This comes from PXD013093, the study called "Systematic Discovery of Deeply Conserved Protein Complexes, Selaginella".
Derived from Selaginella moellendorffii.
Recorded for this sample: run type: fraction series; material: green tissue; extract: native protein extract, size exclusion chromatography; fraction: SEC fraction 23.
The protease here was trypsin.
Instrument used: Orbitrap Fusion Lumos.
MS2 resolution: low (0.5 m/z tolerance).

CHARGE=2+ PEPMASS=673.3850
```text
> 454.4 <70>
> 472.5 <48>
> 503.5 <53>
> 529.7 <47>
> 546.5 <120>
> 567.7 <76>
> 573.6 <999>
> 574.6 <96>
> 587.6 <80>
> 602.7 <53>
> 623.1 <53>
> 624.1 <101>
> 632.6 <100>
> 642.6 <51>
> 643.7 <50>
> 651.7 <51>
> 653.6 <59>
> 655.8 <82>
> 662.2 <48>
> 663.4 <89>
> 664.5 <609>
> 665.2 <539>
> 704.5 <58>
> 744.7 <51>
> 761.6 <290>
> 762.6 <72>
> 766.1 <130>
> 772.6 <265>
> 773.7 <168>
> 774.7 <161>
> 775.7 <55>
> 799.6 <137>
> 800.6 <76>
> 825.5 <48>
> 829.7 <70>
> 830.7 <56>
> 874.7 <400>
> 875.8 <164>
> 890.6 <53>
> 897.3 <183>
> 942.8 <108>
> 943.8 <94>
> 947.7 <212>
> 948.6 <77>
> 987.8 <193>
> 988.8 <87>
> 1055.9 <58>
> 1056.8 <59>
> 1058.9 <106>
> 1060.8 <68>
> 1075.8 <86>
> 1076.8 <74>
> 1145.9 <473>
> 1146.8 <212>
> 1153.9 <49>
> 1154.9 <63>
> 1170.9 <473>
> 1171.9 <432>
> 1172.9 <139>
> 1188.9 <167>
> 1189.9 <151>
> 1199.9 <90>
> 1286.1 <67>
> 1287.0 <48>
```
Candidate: TVSALIEELKDK
Match confidence: firm
Explained intensity: 43%; Protein's organism: Selaginella moellendorffii; Neutral mass: 1344.755 Da; Order not fixed by the main ion series: L9-D11
Annotated peaks: 454.4 = b5-H2O, 472.5 = b5, 503.5 = y4, 573.6 = y10^2+, 623.1 = y11^2+, 632.6 = y5, 664.5 = precursor-H2O^2+, 761.6 = y6, 762.6 = y6 M+1, 825.5 = b8-H2O, 874.7 = y7, 875.8 = y7 M+1, 987.8 = y8, 988.8 = y8 M+1, 1056.8 = a10, 1058.9 = y9, 1145.9 = y10, 1146.8 = y10 M+1, 1199.9 = b11